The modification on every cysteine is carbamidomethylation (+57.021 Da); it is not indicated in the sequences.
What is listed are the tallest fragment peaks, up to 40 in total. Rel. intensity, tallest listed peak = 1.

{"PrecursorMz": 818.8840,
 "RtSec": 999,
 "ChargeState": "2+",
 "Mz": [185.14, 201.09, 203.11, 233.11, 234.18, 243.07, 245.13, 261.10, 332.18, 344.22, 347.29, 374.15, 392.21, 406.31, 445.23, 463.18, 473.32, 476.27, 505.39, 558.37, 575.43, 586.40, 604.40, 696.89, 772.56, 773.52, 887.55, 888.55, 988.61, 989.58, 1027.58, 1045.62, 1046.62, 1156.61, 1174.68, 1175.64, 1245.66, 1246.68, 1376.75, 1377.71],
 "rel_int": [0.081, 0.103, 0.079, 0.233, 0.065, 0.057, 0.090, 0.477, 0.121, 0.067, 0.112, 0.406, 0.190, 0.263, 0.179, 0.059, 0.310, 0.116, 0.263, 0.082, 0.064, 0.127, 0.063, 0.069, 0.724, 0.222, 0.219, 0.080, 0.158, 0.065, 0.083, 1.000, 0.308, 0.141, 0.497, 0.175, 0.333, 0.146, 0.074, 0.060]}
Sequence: EMMAEGTDPAVVSATK
Confidence: 99%
Modifications: none
Elemental formula: C67H113N17O26S2
Error: +3.1 ppm
Explained intensity: 83%
Bonds covered: 10 of 15
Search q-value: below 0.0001
Source protein: Glutamyl-tRNA(Gln) amidotransferase subunit A (gatA, A9A1D0)
Neutral mass: 1635.753 Da
Stretches of unproven order: E1-M2, P9-A10, S13-K16
Explained peaks:
1045.62: y11
772.56: y8
1174.68: y12
261.10: b2
374.15: b3-H2O
1245.66: y13
1046.62: y11 iso1
406.31: y4
505.39: y5
233.11: a2
773.52: y8 iso1
887.55: y9
392.21: b3
445.23: b4-H2O
1175.64: y12 iso1
988.61: y10
1246.68: y13 iso1
1156.61: y12-H2O
586.40: y6-H2O
1027.58: y11-H2O
888.55: y9 iso1
1376.75: y14
989.58: y10 iso1
604.40: y6
1377.71: y14 iso1
463.18: b4
243.07: b2-H2O

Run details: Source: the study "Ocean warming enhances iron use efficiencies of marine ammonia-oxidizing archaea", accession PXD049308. The biological source of the sample is Nitrosopumilus maritimus SCM1. Sample conditions: strain: SCM1; material: whole cells; medium: trace metal clean medium with 1 mM ammonia. The peptides come from proteins digested with trypsin. For these measurements the instrument was Orbitrap Fusion. The fragment scans are low resolution (about ±0.5 m/z).